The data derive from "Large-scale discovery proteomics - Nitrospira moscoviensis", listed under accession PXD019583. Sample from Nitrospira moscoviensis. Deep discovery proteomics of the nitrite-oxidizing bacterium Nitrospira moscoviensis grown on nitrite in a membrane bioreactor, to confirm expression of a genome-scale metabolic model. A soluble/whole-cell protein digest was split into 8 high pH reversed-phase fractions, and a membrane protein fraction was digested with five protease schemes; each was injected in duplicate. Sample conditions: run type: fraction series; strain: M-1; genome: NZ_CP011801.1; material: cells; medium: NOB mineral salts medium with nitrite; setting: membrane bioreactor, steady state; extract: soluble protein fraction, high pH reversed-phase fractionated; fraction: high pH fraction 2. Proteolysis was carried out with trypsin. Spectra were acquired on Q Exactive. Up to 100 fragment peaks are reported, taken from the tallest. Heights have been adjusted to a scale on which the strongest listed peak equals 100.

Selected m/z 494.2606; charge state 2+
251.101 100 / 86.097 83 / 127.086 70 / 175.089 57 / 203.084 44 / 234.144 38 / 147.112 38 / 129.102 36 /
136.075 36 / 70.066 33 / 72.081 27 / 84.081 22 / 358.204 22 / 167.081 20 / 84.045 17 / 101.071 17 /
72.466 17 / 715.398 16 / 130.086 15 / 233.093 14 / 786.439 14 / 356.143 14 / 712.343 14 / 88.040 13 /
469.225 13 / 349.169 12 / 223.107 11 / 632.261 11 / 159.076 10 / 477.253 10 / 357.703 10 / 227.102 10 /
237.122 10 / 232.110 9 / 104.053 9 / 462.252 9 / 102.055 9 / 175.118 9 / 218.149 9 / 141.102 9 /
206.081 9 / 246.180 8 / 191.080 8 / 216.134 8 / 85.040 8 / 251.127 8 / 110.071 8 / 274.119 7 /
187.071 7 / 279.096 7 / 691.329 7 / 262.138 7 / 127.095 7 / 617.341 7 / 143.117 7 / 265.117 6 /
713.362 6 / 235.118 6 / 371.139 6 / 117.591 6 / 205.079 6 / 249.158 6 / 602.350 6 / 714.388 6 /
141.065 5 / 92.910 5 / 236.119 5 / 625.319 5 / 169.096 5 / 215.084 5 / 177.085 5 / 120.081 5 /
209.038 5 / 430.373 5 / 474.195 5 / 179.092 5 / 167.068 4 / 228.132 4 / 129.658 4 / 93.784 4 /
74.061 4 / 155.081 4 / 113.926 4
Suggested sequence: AMAPEELVK (confidence 95%)
Error: -4.1 ppm
Matched intensity: 38%
Cleavages seen: 5 of 8
Source protein: Response regulator, LuxR family (NITMOv2_3972, A0A0K2GHE4)
Location: 105-113
Protein's organism: Nitrospira moscoviensis
Stretches of unproven order: A1-M2, E5-L7
Matched peaks:
70.066	P immonium
72.081	V immonium
84.045	E-H2O immonium
84.081	K-NH3 immonium
86.097	L/I immonium
102.055	E immonium
104.053	M immonium
129.102	y1-H2O
130.086	y1-NH3
147.112	y1
175.089	a2
203.084	b2
246.180	y2
274.119	b3
356.143	internal-PEE
357.703	y6++
469.225	internal-PEEL
617.341	y5